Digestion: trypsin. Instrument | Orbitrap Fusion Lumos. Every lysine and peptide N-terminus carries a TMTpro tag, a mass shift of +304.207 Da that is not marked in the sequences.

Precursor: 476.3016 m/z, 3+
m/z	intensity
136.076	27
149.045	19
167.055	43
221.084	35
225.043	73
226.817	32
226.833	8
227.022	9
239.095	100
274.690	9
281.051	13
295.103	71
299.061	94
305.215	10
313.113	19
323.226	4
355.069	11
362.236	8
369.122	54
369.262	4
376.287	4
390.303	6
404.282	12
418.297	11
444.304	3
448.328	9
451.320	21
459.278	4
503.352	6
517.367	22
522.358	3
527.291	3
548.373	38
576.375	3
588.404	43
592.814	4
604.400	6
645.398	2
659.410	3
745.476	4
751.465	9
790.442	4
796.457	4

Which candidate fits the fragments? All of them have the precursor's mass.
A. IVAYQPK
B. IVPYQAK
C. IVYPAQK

The answer is A, IVAYQPK.

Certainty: secure, 98%
Matched peaks: b3 588.404, y2 548.373, imm Y 136.076, b2 517.367, y1 451.320, b1 418.297, tag ion 305.215, b4 751.465, y2 2+ 274.690, a1 390.303, y3-NH3 659.410